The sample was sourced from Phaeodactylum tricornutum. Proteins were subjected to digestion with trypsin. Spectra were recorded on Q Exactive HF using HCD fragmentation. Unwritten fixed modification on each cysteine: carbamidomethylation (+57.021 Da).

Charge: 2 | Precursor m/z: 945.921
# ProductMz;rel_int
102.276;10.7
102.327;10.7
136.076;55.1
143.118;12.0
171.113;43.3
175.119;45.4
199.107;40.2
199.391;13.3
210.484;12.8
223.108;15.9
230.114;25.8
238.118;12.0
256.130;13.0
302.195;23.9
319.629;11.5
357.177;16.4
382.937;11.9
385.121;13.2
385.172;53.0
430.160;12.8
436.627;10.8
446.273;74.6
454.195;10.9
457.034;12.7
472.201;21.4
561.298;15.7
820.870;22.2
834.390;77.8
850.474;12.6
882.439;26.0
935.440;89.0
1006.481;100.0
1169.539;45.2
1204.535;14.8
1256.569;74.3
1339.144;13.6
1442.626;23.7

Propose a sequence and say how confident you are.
{"YSPTGESYATGSEDGTIR": "99%"}

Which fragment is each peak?
imm Y at 136.076, internal PT-CO at 171.113, y1+ at 175.119, internal PT at 199.107, a2+ at 223.108, internal ATG at 230.114, internal PTG-H2O at 238.118, internal PTG at 256.130, internal PTGE at 385.172, y4+ at 446.273, internal PTGES at 472.201, y5+ at 561.298, y16++ at 820.870, y8+ at 834.390, y9+ at 935.440, y10+ at 1006.481, y11+ at 1169.539, y12+ at 1256.569, y14+ at 1442.626

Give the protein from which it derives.
Serine-threonine kinase receptor-associated protein (PHATRDRAFT_29212, B7G5M1), residues 295 to 312.

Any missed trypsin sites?
Missed sites: 0.